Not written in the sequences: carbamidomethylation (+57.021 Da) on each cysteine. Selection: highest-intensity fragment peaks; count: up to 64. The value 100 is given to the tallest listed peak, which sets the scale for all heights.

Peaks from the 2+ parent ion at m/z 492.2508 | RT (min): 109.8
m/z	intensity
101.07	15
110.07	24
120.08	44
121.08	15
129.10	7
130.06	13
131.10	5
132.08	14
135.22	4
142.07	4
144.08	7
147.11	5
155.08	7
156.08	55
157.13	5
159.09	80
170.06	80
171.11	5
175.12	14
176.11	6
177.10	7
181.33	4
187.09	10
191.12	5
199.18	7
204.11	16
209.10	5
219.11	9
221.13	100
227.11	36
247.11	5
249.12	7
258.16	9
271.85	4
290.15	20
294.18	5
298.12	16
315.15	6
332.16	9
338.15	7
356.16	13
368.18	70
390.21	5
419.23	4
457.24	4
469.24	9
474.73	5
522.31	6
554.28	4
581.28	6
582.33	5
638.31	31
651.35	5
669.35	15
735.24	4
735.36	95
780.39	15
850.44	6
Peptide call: WQSLIEAH
Assignment confidence: very high, 99%
Lower-ranked matches: none in contention
Mods: none
Mass error: -0.2 ppm
Precursor neutral mass: 982.487 Da
Termini: one end was not made by the enzyme
Order taken from the database: W1-Q2
Labelled peaks: 101.07 = imm Q | 110.07 = imm H | 156.08 = y1 | 159.09 = imm W | 209.10 = y2-H2O | 227.11 = y2 | 298.12 = b2-NH3 | 315.15 = b2 | 338.15 = y3-H2O | 356.16 = y3 | 390.21 = y7-H2O^2 | 469.24 = y4 | 582.33 = y5 | 651.35 = y6-H2O | 669.35 = y6 | 780.39 = y7-NH3

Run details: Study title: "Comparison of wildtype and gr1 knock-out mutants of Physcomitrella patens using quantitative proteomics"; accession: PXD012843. Sample: Physcomitrium patens. Experimental condition: material: protonema; treatment: high light; time: 1 h; mixed genotypes: wild type background (plastid roGFP2 sensor line) and gr1 knockout. The digest was prepared with trypsin. These are HCD spectra acquired on Q Exactive.